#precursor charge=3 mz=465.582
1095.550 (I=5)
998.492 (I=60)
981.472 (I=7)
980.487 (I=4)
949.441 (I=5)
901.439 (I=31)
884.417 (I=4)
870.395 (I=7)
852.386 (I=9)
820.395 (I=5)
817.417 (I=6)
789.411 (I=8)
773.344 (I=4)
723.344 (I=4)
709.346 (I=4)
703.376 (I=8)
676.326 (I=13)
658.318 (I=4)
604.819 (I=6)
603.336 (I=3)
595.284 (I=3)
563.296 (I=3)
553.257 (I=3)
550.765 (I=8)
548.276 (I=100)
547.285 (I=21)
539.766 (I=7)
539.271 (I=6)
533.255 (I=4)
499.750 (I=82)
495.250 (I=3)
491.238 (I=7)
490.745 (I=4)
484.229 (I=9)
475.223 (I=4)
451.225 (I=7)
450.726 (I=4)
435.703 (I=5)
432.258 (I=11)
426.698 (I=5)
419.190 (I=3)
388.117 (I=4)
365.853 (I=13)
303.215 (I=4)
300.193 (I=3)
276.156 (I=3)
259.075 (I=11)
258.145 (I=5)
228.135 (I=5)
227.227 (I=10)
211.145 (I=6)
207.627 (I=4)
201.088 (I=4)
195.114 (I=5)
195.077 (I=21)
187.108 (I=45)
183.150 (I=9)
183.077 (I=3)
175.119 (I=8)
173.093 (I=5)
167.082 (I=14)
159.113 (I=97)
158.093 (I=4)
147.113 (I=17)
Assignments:
147.113	y1
276.156	y2
533.255	y4
901.439	y7
451.225	y7²⁺
998.492	y8
499.750	y8²⁺
1095.550	y9
548.276	y9²⁺
365.853	y9³⁺
604.819	y10²⁺
187.108	b2
300.193	b3
258.145	y2-H2O
884.417	y7-NH3
980.487	y8-H2O
981.472	y8-NH3
490.745	y8-H2O²⁺
491.238	y8-NH3²⁺
539.271	y9-H2O²⁺
539.766	y9-NH3²⁺
159.113	a2
183.150	IP-CO internal
195.114	PP internal
211.145	IP internal
563.296	PPPRD internal
595.284	PPRDE internal
723.344	PPRDEQ internal
Best match: SVIPPPRDEQEK
Match confidence: very high
Modified residues: none
Chemical formula: C60H99N17O21
Calculated mass: 1393.7201 Da
Share of listed intensity explained: 69%
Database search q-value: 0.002
Source protein: 5-demethoxyubiquinone hydroxylase, mitochondrial (coq7, A2RV27)
Species: Danio rerio
Precursor neutral mass: 1393.724 Da
Order not fixed by the main ion series: S1-V2, P6-D8, E9-Q10

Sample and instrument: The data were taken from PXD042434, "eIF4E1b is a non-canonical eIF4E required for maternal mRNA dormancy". Organism: Danio rerio. enzyme=trypsin. Fragment ions were generated by HCD.